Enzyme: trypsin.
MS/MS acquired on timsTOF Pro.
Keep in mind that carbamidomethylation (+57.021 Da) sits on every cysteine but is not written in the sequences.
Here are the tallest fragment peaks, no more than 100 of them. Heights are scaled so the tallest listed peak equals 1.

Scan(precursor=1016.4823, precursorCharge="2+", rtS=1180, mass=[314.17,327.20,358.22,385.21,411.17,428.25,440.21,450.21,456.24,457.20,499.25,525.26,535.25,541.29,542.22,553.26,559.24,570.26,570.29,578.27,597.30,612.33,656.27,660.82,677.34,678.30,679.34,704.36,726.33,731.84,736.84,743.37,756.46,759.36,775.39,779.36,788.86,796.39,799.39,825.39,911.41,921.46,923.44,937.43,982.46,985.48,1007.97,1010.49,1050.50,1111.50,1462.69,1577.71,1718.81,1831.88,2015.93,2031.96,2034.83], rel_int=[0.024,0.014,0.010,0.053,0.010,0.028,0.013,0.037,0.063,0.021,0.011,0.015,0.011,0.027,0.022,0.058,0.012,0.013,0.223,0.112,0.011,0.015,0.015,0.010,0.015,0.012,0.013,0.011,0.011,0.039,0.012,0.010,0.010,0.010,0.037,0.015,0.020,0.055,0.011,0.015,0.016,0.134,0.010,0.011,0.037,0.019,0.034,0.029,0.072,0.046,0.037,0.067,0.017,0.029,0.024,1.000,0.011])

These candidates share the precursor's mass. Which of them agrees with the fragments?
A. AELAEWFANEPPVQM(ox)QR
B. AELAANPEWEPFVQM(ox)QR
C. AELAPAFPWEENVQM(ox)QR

Option: B; peptide: AELAANPEWEPFVQM(ox)QR.

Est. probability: 0.99
Assigned peaks: 314.17 b(3)+ | 385.21 b(4)+ | 428.25 a(5)+ | 450.21 y(3)+ | 456.24 b(5)+ | 553.26 b(6)-NH3+ | 570.29 b(6)+ | 578.27 y(4)+ | 677.34 y(5)+ | 731.84 y(11)++ | 779.36 b(8)-NH3+ | 788.86 y(12)++ | 796.39 b(8)+ | 921.46 y(7)+ | 982.46 b(9)+ | 1007.97 parent-NH3++ | 1050.50 y(8)+ | 1111.50 b(10)+ | 1462.69 y(11)+ | 1718.81 y(14)+ | 1831.88 y(15)+ | 2031.96 parent+